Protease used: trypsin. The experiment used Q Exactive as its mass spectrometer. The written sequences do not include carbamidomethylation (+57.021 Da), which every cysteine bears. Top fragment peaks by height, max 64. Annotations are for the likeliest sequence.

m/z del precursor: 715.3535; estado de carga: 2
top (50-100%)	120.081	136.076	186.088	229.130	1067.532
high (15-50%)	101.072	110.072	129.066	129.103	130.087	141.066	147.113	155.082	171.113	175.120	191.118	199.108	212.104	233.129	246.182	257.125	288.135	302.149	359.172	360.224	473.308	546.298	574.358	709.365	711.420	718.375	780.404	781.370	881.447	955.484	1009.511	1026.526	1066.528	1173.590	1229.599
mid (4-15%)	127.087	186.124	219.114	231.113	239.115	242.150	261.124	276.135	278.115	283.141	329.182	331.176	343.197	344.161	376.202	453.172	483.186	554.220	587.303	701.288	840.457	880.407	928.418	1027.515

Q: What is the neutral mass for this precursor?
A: 1428.692 Da, the result of (m/z minus 1.00728) times 2.

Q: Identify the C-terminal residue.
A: K, lysine.

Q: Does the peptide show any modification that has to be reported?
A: No, nothing to report.

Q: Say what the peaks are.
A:
- 147.113: y1
- 246.182: y2
- 360.224: y3
- 473.308: y4
- 574.358: y5
- 711.420: y6
- 840.457: y7
- 955.484: y8
- 1026.526: y9
- 1173.590: y10
- 587.303: y10 2+
- 129.066: b2
- 186.088: b3
- 257.125: b4
- 129.103: y1-H2O
- 130.087: y1-NH3
- 343.197: y3-NH3
- 239.115: b4-H2O
- 701.288: b8-H2O
- 101.072: a2
- 229.130: a4
- 276.135: internal GAF
- 329.182: internal TIN
- 453.172: internal ADEH
- 483.186: internal DEHT
- 110.072: immonium H
- 120.081: immonium F

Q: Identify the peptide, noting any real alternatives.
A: GAGAFADEHTINVK (almost certain, 99%)

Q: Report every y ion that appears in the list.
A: y1, y2, y3, y4, y5, y6, y7, y8, y9 and y10.

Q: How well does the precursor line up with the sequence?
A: The calculated m/z equals 715.3571; accordingly, the error equals -5.1 ppm.

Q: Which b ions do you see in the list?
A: b2, b3 and b4.

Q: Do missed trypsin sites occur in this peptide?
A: No site was missed.